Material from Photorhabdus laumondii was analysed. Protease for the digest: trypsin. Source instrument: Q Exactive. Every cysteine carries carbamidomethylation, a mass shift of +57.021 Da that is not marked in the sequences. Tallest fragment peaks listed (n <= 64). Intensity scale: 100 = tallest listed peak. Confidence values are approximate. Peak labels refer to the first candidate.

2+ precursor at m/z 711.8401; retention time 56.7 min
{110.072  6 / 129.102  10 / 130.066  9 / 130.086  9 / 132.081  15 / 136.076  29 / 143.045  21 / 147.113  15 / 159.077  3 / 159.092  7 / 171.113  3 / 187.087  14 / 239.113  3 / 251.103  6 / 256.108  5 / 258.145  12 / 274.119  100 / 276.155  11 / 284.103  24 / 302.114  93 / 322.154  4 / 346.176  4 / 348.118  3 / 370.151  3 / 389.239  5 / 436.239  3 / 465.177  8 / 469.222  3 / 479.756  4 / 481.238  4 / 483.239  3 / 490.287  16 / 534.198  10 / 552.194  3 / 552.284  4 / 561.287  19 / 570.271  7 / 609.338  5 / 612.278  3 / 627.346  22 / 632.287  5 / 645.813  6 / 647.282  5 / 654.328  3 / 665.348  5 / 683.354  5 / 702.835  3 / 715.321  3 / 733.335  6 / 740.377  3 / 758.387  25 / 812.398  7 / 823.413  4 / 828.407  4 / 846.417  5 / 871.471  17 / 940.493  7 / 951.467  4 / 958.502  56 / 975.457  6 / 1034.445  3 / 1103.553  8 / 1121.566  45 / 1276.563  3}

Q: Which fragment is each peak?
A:
ion	m/z
y1 +K	147.113
y2 +E	276.155
y3 +I	389.239
y4 +T	490.287
y5 +H	627.346
y6 +M	758.387
y7 +L	871.471
y7²⁺	436.239
y8 +S	958.502
y8²⁺	479.756
y9 +Y	1121.566
y9²⁺	561.287
y10²⁺ +W	654.328
b2 +DW	302.114
b3 +Y	465.177
b8	1034.445
b10 +IE	1276.563
y1-H2O	129.102
y1-NH3	130.086
y2-H2O	258.145
y5-H2O	609.338
y6-H2O	740.377
y8-H2O	940.493
y9-H2O	1103.553
y9-H2O²⁺	552.284
y10-NH3²⁺	645.813
b2-H2O	284.103
b4-H2O	534.198
b5-H2O	647.282
a2	274.119
prec-H2O²⁺	702.835
internal-HT	239.113
internal-YS	251.103
internal-MHT	370.151
internal-SLMH	469.222
internal-HTIE	481.238
internal-LMHT	483.239
imm. H	110.072
imm. Y	136.076
imm. W	159.092

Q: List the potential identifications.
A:
1) DWYSLMHTIEK	0.99

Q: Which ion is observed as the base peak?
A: At m/z 274.119 the ion is a2, which denotes the first 2 residues (DW), charge 1+, minus CO.

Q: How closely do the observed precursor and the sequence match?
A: With a calculated m/z of 711.8397, the error comes to +0.5 ppm.